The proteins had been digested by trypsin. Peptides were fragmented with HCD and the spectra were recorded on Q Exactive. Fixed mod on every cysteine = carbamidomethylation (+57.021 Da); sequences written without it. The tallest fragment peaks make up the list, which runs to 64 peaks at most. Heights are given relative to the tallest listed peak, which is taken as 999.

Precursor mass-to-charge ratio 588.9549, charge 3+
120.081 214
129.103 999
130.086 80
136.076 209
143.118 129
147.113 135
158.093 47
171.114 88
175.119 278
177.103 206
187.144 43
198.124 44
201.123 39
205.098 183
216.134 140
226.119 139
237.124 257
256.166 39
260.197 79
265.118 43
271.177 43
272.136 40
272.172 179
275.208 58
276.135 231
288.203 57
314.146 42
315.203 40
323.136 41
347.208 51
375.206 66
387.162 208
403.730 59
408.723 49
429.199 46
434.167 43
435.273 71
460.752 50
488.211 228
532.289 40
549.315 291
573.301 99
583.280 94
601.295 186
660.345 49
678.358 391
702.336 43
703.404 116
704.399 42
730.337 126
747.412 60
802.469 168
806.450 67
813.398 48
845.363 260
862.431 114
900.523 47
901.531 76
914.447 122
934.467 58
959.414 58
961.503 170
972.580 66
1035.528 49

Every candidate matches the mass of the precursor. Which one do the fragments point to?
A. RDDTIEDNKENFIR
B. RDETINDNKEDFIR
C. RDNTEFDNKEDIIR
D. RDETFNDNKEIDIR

A
b and y ion matches: 16 for A, 4 for B, 3 for C and 3 for D.

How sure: 99%
Peak labels:
  678.36 y5
  549.32 y4
  175.12 y1
  845.36 b7
  488.21 b4
  120.08 F immonium
  387.16 b3
  601.30 b5
  730.34 b6
  573.30 a5
  583.28 precursor-NH3³⁺
  435.27 y3
  806.45 y6
  375.21 int NFI
  403.73 y6²⁺
  959.41 b8
  288.20 y2
  460.75 y7²⁺
  1035.53 y8
  660.35 y5-H2O
  158.09 y1-NH3
  271.18 y2-NH3
  272.14 b2
  532.29 y4-NH3